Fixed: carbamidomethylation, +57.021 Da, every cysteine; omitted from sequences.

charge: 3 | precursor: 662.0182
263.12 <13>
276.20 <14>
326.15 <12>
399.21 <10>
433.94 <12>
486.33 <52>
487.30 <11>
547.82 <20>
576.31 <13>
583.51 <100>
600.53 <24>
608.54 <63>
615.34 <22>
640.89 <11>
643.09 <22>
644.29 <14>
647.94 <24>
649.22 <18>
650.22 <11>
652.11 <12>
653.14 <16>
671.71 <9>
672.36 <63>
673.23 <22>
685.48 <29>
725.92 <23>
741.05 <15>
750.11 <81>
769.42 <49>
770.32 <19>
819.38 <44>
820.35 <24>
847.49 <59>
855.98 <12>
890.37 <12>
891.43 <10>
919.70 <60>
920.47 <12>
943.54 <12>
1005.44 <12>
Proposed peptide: RVN[Deamidated]GIDIPLDAFGEPLEK (confidence 0.90)
Formula: C89H142N22O29
Monoisotopic mass: 1983.0313 Da
Error: +0.7 ppm
Share of listed intensity explained: 72%
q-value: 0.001
Species: Ceratopteris richardii
Identified fragments: 276.20 [y2], 433.94 [b8^2], 486.33 [y4], 487.30 [y4+i], 547.82 [b10^2], 583.51 [b11^2], 608.54 [y11^2], 615.34 [y5], 647.94 [b12-18^2], 672.36 [y6], 673.23 [y6+i], 685.48 [b13^2], 741.05 [b14-18^2], 750.11 [b14^2], 769.42 [b7], 770.32 [b7+i], 819.38 [y7], 820.35 [y7+i], 855.98 [y16-18^2], 890.37 [y8], 919.70 [b17^2], 1005.44 [y9]

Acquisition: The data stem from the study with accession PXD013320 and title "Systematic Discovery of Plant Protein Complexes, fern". Material from Ceratopteris richardii was analysed. Sample details: run type: fraction series; material: frond extract; extract: native extract, size exclusion chromatography. Cleaved with trypsin. Acquisition was done on Orbitrap Fusion. Fragments were measured at unit resolution, so match them within 0.5 m/z.